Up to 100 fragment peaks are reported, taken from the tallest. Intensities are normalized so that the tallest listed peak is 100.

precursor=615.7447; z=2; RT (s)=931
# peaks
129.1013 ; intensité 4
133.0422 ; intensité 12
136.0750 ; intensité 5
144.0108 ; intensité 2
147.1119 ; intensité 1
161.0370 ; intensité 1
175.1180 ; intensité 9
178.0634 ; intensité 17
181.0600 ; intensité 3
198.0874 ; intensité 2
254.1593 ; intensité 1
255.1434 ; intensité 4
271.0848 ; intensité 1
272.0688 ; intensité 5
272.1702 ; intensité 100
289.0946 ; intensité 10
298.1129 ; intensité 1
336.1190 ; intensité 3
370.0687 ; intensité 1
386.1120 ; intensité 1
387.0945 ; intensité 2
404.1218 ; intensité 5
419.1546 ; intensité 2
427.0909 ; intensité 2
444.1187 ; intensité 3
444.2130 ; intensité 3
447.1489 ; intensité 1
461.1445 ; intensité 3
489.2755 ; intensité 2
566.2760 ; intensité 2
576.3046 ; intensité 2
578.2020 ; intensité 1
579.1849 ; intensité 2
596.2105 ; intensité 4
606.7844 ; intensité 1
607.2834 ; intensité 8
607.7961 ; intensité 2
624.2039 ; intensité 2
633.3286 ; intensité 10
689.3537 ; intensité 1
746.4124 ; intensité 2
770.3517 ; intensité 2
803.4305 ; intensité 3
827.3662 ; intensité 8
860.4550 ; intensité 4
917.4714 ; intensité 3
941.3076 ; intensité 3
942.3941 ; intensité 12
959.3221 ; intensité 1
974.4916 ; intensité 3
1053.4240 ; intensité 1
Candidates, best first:
- C(+57.02)QDGYYGDPR [0.99]
Modified residues: carbamidomethylation on C1 | Calculated monoisotopic mass: 1229.4771 Da | Precursor mass error: -1.9 ppm | Share of listed intensity explained: 73% | Protein match: Laminin subunit beta-1 (lam-1, O44565) | Location: 905-914 | Precursor neutral mass: 1229.475 Da
Annotation: {"a1": 133.0422, "imm Y": 136.0750, "y1": 175.1180, "y2-H2O": 254.1593, "y2-NH3": 255.1434, "b2-H2O": 271.0848, "b2-NH3": 272.0688, "y2": 272.1702, "b2": 289.0946, "internal DGY": 336.1190, "b3-H2O": 386.1120, "b3-NH3": 387.0945, "b3": 404.1218, "b4-NH3": 444.1187, "y4": 444.2130, "b4": 461.1445, "a5": 596.2105, "y5": 607.2834, "b5": 624.2039, "y6": 770.3517, "y7": 827.3662, "b8-H2O": 941.3076, "y8": 942.3941, "b8": 959.3221, "y9-NH3": 1053.4240}

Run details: Taxon: Caenorhabditis elegans. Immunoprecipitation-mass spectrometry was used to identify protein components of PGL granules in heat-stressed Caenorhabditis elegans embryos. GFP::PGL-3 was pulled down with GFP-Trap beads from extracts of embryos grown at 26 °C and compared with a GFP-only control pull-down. Experimental condition: material: embryos; treatment: heat stress (26 °C); extract: GFP-Trap immunoprecipitation. The digestion used trypsin. Precursors were fragmented using HCD; instrument: Orbitrap Exploris 480.